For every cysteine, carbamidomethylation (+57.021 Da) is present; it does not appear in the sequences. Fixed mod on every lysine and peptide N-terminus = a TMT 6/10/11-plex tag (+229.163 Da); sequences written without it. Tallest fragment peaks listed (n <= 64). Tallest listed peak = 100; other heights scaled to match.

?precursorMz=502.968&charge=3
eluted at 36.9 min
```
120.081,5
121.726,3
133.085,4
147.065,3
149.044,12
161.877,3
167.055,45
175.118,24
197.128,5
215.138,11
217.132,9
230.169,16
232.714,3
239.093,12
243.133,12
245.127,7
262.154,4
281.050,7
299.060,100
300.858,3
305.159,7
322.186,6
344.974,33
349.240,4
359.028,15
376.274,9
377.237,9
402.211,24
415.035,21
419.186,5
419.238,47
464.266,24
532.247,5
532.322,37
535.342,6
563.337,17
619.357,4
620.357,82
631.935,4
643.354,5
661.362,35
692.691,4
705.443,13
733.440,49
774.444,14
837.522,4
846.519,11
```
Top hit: FSVGLLELPFR [99%]
Modified residues: only the fixed ones
Formula: C70[13C]4H116N15[15N]O17
Intensity explained: 61%
Bonds covered: 10 of 10
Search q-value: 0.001
Protein match: Structural maintenance of chromosomes flexible hinge domain-containing protein 1 (SMCHD1, A0A8V0X257)
Organism: Gallus gallus
Observed mass: 1505.882 Da
Interpreted peaks:
m/z 620.357: b4
m/z 733.440: b5
m/z 419.238: y3
m/z 532.322: y4
m/z 661.362: y5
m/z 175.118: y1
m/z 402.211: y3-NH3
m/z 464.266: b2
m/z 563.337: b3
m/z 230.169: tag ion
m/z 774.444: y6
m/z 705.443: a5
m/z 243.133: internal LE
m/z 846.519: b6
m/z 215.138: internal LE-CO
m/z 217.132: internal PF-CO
m/z 377.237: b1
m/z 305.159: y2-NH3
m/z 245.127: internal PF
m/z 535.342: a3
m/z 322.186: y2
m/z 120.081: immonium F
m/z 643.354: y5-H2O
m/z 349.240: a1

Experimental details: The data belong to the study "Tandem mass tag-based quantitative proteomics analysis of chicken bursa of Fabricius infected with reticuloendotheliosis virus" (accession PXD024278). The sample was taken from Gallus gallus. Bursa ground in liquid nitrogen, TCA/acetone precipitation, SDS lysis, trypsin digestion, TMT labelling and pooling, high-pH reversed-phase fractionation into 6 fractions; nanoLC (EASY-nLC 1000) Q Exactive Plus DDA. Digestion of the proteins employed trypsin. For these measurements the instrument was Q Exactive Plus and fragmentation was done by HCD.